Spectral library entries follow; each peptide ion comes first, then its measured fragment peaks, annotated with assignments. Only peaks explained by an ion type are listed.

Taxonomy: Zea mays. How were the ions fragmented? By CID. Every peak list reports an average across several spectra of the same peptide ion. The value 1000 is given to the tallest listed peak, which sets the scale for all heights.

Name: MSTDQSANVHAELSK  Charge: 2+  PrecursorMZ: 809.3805
476.266 (int. 192) <y4>
547.306 (int. 759) <y5>
562.752 (int. 204) <b11-H2O++>
563.210 (int. 157) <b5>
649.817 (int. 175) <y12++>
684.363 (int. 400) <y6>
700.349 (int. 277) <y13++>
743.851 (int. 209) <y14++>
800.855 (int. 1000) <p-NH3++>
835.322 (int. 321) <b8>
897.466 (int. 440) <y8>
934.378 (int. 154) <b9>
968.505 (int. 326) <y9>
1055.536 (int. 356) <y10>
1183.570 (int. 198) <y11>
1184.580 (int. 217) <y11 isotope>
1271.532 (int. 191) <b12>
Probability: 0.99

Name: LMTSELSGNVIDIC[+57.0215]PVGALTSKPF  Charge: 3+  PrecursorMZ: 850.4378
263.136 (int. 221) <y2>
478.258 (int. 165) <y4>
508.785 (int. 404) <y10++>
562.246 (int. 154) <b5>
579.304 (int. 344) <y5>
675.332 (int. 304) <b6>
692.388 (int. 309) <y6>
762.356 (int. 174) <b7>
763.426 (int. 219) <y7>
820.444 (int. 613) <y8>
919.511 (int. 172) <y9>
933.416 (int. 218) <b9>
1016.562 (int. 1000) <y10>
1032.490 (int. 387) <b10>
1145.582 (int. 236) <b11>
1176.593 (int. 237) <y11>
1260.599 (int. 262) <b12>
Probability: 0.99

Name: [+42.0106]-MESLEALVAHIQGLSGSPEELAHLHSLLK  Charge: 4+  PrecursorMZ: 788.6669
303.094 (int. 365) <b2>
372.115 (int. 614) <b3-H2O>
390.126 (int. 504) <b3>
485.197 (int. 603) <b4-H2O>
503.209 (int. 310) <b4>
632.250 (int. 399) <b5>
693.880 (int. 290) <y12++>
694.379 (int. 296) <y12++ isotope>
703.285 (int. 419) <b6>
710.444 (int. 137) <y6>
746.395 (int. 299) <y21+++>
779.419 (int. 428) <y22+++>
784.402 (int. 227) <p-NH3++++>
809.422 (int. 236) <y15++>
817.112 (int. 381) <y23+++>
840.791 (int. 764) <y24+++>
847.505 (int. 224) <y7>
883.805 (int. 1000) <y25+++>
894.471 (int. 273) <y17++>
921.496 (int. 311) <y26+++>
921.836 (int. 620) <y26+++ isotope>
950.506 (int. 639) <y27+++>
958.498 (int. 228) <y18++>
993.524 (int. 296) <y28+++>
1015.042 (int. 173) <y19++>
Probability: 0.99

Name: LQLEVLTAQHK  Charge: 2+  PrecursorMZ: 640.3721
225.119 (int. 123) <b2-NH3>
242.144 (int. 264) <b2>
355.227 (int. 135) <b3>
371.183 (int. 42) <internal QLE>
394.208 (int. 59) <y3-H2O>
412.223 (int. 74) <y3>
414.230 (int. 65) <internal LTAQ>
438.200 (int. 47) <internal TAQH>
483.259 (int. 191) <y4>
484.268 (int. 207) <b4>
519.786 (int. 122) <y9++>
555.338 (int. 86) <a5>
574.818 (int. 49) <y10-H2O++>
575.314 (int. 216) <y10-NH3++>
583.335 (int. 48) <b5>
583.815 (int. 124) <y10++>
584.309 (int. 622) <y5>
679.383 (int. 36) <b6-NH3>
697.388 (int. 676) <y6>
796.455 (int. 708) <y7>
907.485 (int. 133) <y8-H2O>
925.500 (int. 837) <y8>
996.568 (int. 39) <b9>
1020.566 (int. 124) <y9-H2O>
1021.547 (int. 98) <y9-NH3>
1038.584 (int. 1000) <y9>
1133.610 (int. 79) <b10>
1166.632 (int. 72) <y10>
Probability: 0.99

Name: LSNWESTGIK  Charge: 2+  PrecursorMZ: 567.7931
273.129 (int. 94) <internal NW-CO>
297.150 (int. 82) <b3-H2O>
301.124 (int. 62) <internal NW>
315.161 (int. 97) <b3>
317.213 (int. 107) <y3>
402.194 (int. 61) <y7-NH3++>
410.708 (int. 51) <y7++>
418.259 (int. 153) <y4>
430.165 (int. 52) <internal NWE>
459.215 (int. 74) <y8-NH3++>
467.728 (int. 91) <y8++>
473.242 (int. 99) <a4>
501.238 (int. 56) <b4>
502.730 (int. 70) <y9-NH3++>
505.291 (int. 532) <y5>
511.244 (int. 52) <y9++>
558.780 (int. 75) <p-H2O++>
559.272 (int. 330) <p-NH3++>
613.253 (int. 42) <b5-NH3>
616.321 (int. 146) <y6-H2O>
630.280 (int. 39) <b5>
634.331 (int. 1000) <y6>
802.396 (int. 47) <y7-H2O>
803.389 (int. 49) <y7-NH3>
820.409 (int. 951) <y7>
858.353 (int. 68) <b8-NH3>
875.381 (int. 49) <b8>
917.424 (int. 163) <y8-NH3>
934.451 (int. 913) <y8>
1003.473 (int. 143) <y9-H2O>
1004.459 (int. 262) <y9-NH3>
1021.482 (int. 982) <y9>
Probability: 0.99

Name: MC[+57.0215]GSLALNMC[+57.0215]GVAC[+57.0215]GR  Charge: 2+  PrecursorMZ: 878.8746
392.165 (int. 194) <y3>
436.126 (int. 400) <b4>
463.200 (int. 659) <y4>
521.209 (int. 323) <a5>
531.195 (int. 274) <b5-H2O>
549.210 (int. 483) <b5>
592.249 (int. 239) <a6>
602.233 (int. 275) <b6-H2O>
619.291 (int. 788) <y6>
620.244 (int. 612) <b6>
705.326 (int. 308) <a7>
715.319 (int. 249) <b7-H2O>
733.330 (int. 620) <b7>
779.317 (int. 700) <y7>
813.342 (int. 335) <y15++>
870.353 (int. 383) <p-NH3++>
910.359 (int. 847) <y8>
1024.396 (int. 1000) <y9>
1137.476 (int. 613) <y10>
1208.517 (int. 334) <y11>
1209.519 (int. 362) <y11 isotope>
1210.513 (int. 376) <y11 2nd isotope>
Probability: 0.99